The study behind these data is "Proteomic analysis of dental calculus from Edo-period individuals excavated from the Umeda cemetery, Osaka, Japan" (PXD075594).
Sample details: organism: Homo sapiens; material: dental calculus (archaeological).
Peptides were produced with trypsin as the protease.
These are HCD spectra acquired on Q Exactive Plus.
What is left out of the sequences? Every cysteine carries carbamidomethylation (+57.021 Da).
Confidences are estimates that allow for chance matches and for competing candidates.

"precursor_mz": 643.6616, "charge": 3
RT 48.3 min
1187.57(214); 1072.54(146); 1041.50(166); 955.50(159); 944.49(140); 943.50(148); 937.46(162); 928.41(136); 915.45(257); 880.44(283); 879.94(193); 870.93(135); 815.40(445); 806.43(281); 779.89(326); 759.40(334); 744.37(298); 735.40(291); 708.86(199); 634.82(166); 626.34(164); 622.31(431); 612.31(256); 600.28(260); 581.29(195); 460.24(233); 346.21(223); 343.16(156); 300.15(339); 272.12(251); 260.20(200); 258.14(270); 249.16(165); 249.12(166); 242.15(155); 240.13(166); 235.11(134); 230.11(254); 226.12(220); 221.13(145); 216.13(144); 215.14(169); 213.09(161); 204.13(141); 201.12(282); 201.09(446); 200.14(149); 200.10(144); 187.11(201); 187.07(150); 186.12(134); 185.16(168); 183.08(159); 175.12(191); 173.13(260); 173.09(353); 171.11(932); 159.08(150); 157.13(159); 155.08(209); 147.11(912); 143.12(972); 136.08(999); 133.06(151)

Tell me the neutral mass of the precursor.
The neutral mass is 1927.963 Da, from (m/z − 1.00728) × 3.

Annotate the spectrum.
147.11 y(1) +K, 346.21 y(3) +AQ, 622.31 y(5) +FQ[Deamidated], 735.40 y(6) +L, 806.43 y(7) +A, 943.50 y(8) +H, 1072.54 y(9) +E, 1187.57 y(10) +D, 708.86 y(12)(2+) +TK, 744.37 y(13)(2+) +A, 779.89 y(14)(2+) +A, 815.40 y(15)(2+) +A, 879.94 y(16)(2+) +E, 915.45 y(17)(2+) +A, 171.11 b(2) +VA, 300.15 b(3) +E, 258.14 y(2)-17, 870.93 y(16)-18(2+), 143.12 a(2), 155.08 int AT-18, 173.09 int AT, 183.08 int AE-18, 200.10 int AQ, 201.09 int AE, 272.12 int AEA, 343.16 int AEAA, 880.44 y(16)(2+) iso1

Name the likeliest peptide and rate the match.
VAEAAATKDEHALFQ[Deamidated]AQK
P(correct): 0.90

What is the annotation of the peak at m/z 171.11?
The peak at m/z 171.11 is assigned to b(2), which represents the first 2 residues (VA), charge 1+.

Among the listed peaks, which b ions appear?
b2 and b3.